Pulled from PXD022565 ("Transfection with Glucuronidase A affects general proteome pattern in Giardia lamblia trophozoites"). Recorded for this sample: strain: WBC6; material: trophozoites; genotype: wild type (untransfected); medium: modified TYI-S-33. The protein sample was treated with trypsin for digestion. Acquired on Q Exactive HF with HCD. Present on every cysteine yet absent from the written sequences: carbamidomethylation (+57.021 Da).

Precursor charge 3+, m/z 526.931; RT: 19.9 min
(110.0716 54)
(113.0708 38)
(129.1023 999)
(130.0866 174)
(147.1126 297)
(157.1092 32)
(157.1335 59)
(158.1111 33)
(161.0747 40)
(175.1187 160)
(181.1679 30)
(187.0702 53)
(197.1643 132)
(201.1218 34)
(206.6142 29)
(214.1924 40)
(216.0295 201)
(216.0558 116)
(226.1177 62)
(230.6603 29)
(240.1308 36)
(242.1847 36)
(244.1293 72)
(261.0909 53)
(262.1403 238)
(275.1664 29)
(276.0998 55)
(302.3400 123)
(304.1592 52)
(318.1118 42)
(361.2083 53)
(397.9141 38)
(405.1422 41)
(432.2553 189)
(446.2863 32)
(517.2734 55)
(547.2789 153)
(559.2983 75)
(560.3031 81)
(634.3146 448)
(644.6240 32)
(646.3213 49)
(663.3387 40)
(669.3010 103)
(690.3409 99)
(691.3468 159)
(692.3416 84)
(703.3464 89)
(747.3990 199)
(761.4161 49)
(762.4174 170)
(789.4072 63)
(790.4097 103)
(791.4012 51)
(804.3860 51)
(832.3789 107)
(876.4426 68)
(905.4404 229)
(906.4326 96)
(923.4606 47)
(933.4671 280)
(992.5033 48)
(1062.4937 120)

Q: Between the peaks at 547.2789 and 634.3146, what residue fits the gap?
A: Gap: 87.0357 | Match: serine (S) | Residue mass: 87.0320

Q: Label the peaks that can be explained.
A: y5 = 634.3146 | y8 = 933.4671 | y6 = 747.3990 | y3 = 432.2553 | y1 = 175.1187 | y4 = 547.2789 | y9 = 1062.4937 | b8 = 832.3789 | y12 2+ = 669.3010 | b7 = 703.3464 | y7 = 876.4426 | b5 = 517.2734 | int. SGM = 276.0998 | y2 = 304.1592 | a8 = 804.3860 | b6 = 646.3213 | int. GME = 318.1118 | int. SGME = 405.1422 | a2 = 214.1924 | b2 = 242.1847 | y1-H2O = 157.1092

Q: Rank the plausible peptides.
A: KISGMEGELSDKER
How sure: almost certain
Further peaks fit a co-eluting peptide: RITGMMVDK (2+), giving y1 = 147.1126 | y2 = 262.1403 | y3 = 361.2083 | b5 = 559.2983 | b6 = 690.3409 | b7 = 789.4072